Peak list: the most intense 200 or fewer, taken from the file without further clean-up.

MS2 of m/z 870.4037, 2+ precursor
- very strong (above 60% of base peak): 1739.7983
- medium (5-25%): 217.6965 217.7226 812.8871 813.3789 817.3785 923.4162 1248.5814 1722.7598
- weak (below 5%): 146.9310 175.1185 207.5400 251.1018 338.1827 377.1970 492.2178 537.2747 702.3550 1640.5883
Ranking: {"DYGRPLDEQESQFR": "very likely, 90%"}
Modifications: none
Chemical formula: C74H110N22O27
Calculated monoisotopic mass: 1738.7911 Da
Precursor mass error: +1.0 ppm
Intensity explained: 75%
Bond coverage: 6 of 13
Protein: YLP motif-containing protein 1 (YLPM1, P49750)
Taxon: Homo sapiens
Precursor neutral mass: 1738.793 Da
Stretches of unproven order: Y2-R4, P5-L6, E8-E10, S11-F13
Fragment matches:
m/z 175.1185: y1
m/z 537.2747: y4
m/z 923.4162: y7
m/z 1248.5814: y10
m/z 812.8871: y13++
m/z 492.2178: b4
m/z 702.3550: b6
m/z 817.3785: b7
m/z 251.1018: a2
m/z 1739.7983: prec

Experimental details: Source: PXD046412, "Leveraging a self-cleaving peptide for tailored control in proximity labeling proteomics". Organism of origin: Homo sapiens. The protein sample was treated with trypsin for digestion. The experiment used Q Exactive HF as its mass spectrometer. Where isotope peaks gave a fragment's charge, it was converted to its singly charged m/z.